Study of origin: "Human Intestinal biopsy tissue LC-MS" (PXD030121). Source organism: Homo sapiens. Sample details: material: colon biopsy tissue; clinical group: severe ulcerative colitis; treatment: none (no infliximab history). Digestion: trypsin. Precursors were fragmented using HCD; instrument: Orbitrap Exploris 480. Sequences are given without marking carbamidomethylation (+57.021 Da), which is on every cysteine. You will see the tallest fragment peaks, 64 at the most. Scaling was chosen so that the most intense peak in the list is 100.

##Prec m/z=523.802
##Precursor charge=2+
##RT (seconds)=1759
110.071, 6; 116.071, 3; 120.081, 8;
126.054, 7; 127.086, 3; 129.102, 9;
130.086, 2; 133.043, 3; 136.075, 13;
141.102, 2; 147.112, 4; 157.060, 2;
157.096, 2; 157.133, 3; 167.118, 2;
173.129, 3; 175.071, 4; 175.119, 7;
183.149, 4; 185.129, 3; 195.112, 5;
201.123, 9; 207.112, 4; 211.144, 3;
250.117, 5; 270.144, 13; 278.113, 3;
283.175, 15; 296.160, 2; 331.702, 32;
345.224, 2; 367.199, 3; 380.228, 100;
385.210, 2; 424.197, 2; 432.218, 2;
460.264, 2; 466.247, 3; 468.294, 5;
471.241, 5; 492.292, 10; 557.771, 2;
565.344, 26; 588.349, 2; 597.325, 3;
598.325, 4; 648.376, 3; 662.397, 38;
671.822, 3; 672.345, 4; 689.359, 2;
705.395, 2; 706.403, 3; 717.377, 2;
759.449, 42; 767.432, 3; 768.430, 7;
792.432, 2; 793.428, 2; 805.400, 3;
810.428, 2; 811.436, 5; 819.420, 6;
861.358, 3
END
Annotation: 157.060 is b2-H2O+ | 167.118 is internal PP-CO | 173.129 is internal SL-CO | 175.071 is b2+ | 175.119 is y1+ | 183.149 is internal LP-CO | 195.112 is internal PP | 201.123 is internal SL | 211.144 is internal LP | 270.144 is b3-H2O+ | 283.175 is y5++ | 331.702 is y6++ | 367.199 is b4-H2O+ | 380.228 is y7++ | 385.210 is b4+ | 468.294 is y4+ | 565.344 is y5+ | 662.397 is y6+ | 759.449 is y7+
Proposed peptides:
1. SSLPPPPPVR	near certain, 99%
Elemental formula: C48H79N13O13
Calculated monoisotopic mass: 1045.5920 Da
Share of listed intensity explained: 65%
Backbone bonds with an ion: 6 of 9
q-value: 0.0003
From protein: Amyloid beta A4 precursor protein-binding family B member 1-interacting protein (APBB1IP, Q7Z5R6)
Protein positions: 514-523
Species: Homo sapiens
Measured neutral mass: 1045.589 Da
Order not fixed by the main ion series: P7-V9